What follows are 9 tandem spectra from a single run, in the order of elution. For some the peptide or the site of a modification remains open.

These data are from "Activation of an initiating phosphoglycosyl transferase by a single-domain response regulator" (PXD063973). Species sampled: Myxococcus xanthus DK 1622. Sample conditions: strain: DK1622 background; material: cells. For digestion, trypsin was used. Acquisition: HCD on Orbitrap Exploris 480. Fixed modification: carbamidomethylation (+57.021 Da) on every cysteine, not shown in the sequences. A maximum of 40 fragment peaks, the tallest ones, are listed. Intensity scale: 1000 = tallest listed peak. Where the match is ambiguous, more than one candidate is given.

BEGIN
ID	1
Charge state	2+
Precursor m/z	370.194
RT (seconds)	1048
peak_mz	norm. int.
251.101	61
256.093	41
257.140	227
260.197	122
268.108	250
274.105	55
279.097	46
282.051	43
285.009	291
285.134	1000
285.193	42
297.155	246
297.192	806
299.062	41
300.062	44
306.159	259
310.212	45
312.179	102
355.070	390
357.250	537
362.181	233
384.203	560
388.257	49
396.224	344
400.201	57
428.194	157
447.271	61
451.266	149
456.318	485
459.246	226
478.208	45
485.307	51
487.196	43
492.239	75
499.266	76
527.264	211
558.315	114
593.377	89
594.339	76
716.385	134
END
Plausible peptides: not identified

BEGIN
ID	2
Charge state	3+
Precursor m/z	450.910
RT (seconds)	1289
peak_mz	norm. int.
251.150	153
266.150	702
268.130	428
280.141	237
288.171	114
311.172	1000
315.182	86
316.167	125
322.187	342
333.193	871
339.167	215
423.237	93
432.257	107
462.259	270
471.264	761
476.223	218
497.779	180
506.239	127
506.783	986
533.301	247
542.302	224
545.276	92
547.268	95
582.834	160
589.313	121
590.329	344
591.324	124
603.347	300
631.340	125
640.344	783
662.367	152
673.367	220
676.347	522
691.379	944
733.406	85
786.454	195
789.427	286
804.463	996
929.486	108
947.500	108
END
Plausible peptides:
- AD(-h2o)VAAHITGTVWK [favoured, 75%]
Ion assignments: y2 (333.193), y3 (432.257), y5 (590.329), y6 (691.379), y7 (804.463), y8(2+) (471.264), y9(2+) (506.783), y10(2+) (542.302), y12(2+) (640.344), b3 (268.130), b4 (339.167), b6 (547.268), y2-H2O (315.182), y2-NH3 (316.167), y6-H2O (673.367), y7-H2O (786.454), y8-H2O(2+) (462.259), y9-H2O(2+) (497.779), y11-H2O(2+) (582.834), y12-H2O(2+) (631.340), a4 (311.172), internal-HI (251.150), internal-AAH (280.141), internal-AHI (322.187), internal-AHIT (423.237)

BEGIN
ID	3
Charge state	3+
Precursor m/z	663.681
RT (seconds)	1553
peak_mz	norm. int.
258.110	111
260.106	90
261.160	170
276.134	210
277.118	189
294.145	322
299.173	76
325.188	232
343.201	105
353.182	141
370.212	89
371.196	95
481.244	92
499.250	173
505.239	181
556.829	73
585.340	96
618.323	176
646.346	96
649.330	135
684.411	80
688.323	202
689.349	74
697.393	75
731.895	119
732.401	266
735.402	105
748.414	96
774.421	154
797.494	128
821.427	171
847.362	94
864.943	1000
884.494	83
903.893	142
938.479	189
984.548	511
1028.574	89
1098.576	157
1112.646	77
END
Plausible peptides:
- LFSGDEVEKPIGVLSGGER [secure, 99%]
Ion assignments: y5 (505.239), y6 (618.323), y8 (774.421), y10 (984.548), y11 (1112.646), y11(2+) (556.829), y14(2+) (735.402), y16(2+) (821.427), y17(2+) (864.943), y18(2+) (938.479), b2 (261.160)

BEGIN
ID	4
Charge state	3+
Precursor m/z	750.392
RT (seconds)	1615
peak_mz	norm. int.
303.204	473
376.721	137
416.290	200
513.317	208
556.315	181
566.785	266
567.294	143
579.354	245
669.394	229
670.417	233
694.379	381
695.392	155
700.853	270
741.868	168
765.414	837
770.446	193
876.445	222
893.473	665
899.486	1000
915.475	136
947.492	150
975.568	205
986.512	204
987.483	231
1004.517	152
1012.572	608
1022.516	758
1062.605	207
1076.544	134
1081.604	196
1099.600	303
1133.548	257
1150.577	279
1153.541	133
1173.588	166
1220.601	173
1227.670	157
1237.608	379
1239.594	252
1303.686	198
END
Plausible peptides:
- KLN(deam)AQLTELSQEQADYIGVK [probable, 85%]
- KLNAQ(deam)LTELSQEQADYIGVK [outside chance, 10%]
Ion assignments, assuming the first: y3 (303.204), y4 (416.290), y5 (579.354), y6 (694.379), y7 (765.414), y8 (893.473), y9 (1022.516), y10 (1150.577), y11 (1237.608), y18(2+) (1004.517), b5 (556.315), b6 (669.394), b7 (770.446), b8 (899.486), b9 (1012.572), b10 (1099.600), b11 (1227.670), y8-NH3 (876.445), y10-NH3 (1133.548), y10-H2O(2+) (566.785), y11-NH3 (1220.601), b7-H2O(2+) (376.721), b10-H2O (1081.604)

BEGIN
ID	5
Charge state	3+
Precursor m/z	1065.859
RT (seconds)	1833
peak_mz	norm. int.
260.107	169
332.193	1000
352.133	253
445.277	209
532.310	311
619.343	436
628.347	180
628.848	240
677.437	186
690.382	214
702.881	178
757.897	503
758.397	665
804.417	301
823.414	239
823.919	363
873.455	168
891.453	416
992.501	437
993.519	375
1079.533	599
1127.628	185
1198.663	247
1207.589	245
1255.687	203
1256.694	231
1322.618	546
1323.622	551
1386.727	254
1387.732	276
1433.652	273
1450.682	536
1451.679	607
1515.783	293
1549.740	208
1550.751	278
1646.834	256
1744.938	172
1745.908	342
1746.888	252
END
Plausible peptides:
- MGYVAGPKPLLAGMQMVQDQSTSNASSIGQK at M+1 [probable, 85%]
Ion assignments: y3 (332.193), y4 (445.277), y5 (532.310), y6 (619.343), y7 (690.382), y9 (891.453), y10 (992.501), y11 (1079.533), y12 (1207.589), y13 (1322.618), y14 (1450.682), y15 (1549.740), b3 (352.133), b11 (1127.628), b12 (1198.663), b13 (1255.687), b13(2+) (628.347), b14 (1386.727), b15(2+) (757.897), b16(2+) (823.414), y14-NH3 (1433.652), b26-NH3(2+) (1323.622), internal-MQ (260.107), b13(2+) iso1 (628.848), b15(2+) iso1 (758.397), b16(2+) iso1 (823.919), b13 iso1 (1256.694), b14 iso1 (1387.732), y14 iso1 (1451.679), y15 iso1 (1550.751)

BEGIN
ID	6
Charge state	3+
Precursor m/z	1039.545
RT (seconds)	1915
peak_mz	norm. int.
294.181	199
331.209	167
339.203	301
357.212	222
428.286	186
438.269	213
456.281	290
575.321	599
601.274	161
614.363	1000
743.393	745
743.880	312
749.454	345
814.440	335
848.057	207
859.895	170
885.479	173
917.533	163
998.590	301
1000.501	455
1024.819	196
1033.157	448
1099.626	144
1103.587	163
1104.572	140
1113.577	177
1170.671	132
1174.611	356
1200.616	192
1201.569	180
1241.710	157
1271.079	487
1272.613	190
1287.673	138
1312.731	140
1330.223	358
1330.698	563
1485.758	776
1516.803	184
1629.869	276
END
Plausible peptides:
- IVGSVPPVPAPASLSGEAPTSSLDAAEPSVGVR at M+2 [probable, 90%]
Ion assignments: y3 (331.209), y6 (614.363), y7 (743.393), y8 (814.440), y9 (885.479), y10 (1000.501), y11 (1113.577), y12 (1200.616), y13 (1287.673), y15 (1485.758), b4 (357.212), b5 (456.281), b8 (749.454), b10 (917.533), b18 (1629.869), b4-H2O (339.203), b5-H2O (438.269), a5 (428.286), internal-VPP (294.181)

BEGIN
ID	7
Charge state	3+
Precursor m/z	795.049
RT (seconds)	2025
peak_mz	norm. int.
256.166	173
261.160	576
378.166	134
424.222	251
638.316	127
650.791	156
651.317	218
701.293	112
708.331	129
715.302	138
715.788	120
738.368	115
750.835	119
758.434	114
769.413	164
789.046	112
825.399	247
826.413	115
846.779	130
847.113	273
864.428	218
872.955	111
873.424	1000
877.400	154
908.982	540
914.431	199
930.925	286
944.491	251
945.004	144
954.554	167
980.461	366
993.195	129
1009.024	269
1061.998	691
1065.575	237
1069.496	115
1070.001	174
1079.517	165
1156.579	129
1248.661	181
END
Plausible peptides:
- FLYVDPTEPAEEPVQLAAEVK, carrying a calcium ion in place of two protons (+37.947 Da) at an undetermined site [uncertain, 40%]
Ion assignments: y7 (758.434), y9 (954.554), y16(2+) (873.424), y17(2+) (930.925), y18(2+) (980.461), y19(2+) (1061.998), y19(3+) (708.331), b2 (261.160), b3 (424.222), b5 (638.316), y10-H2O (1065.575), y16-H2O(2+) (864.428), precursor-H2O(3+) (789.046), internal-LAA (256.166), internal-YVD (378.166)

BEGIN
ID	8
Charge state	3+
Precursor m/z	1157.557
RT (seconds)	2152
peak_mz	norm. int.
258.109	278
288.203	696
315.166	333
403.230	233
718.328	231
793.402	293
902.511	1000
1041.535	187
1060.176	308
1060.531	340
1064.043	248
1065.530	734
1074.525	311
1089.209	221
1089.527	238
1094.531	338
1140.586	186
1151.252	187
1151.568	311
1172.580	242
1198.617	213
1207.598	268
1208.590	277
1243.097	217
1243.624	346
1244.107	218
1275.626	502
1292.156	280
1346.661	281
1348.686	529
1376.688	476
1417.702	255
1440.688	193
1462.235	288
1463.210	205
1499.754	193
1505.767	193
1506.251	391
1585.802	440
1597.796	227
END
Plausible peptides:
- STSPSSGNGPLAAFDLHASSPAAAGSNDPFAAIDLR at M+1 [uncertain, 60%]
- STSPSSGN(deam)GPLAAFDLHASSPAAAGSNDPFAAIDLR [outside chance, 25%]
Ion assignments, assuming the first: y2 (288.203), y3 (403.230), y8 (902.511), y12 (1275.626), y13 (1346.661), y14 (1417.702), y16 (1585.802), y16(2+) (793.402), y24(2+) (1207.598), y25(2+) (1243.097), y28(2+) (1376.688), y30(2+) (1462.235), y33(2+) (1597.796), y34(3+) (1094.531), b3-H2O (258.109), b24-NH3(2+) (1089.527), precursor-NH3(3+) (1151.568)

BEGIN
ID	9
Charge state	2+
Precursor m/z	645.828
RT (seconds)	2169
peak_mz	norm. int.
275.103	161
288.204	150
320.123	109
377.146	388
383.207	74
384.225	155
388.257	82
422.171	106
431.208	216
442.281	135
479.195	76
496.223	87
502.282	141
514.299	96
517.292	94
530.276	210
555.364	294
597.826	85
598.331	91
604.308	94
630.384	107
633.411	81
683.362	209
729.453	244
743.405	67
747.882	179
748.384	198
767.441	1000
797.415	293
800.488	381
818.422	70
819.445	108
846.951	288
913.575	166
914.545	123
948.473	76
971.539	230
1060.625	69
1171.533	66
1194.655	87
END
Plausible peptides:
- DGFGFPDLPLGR [probable, 85%]
Ion assignments: y4 (442.281), y5 (555.364), y7 (767.441), y7(2+) (384.225), y9 (971.539), b3 (320.123), b4 (377.146)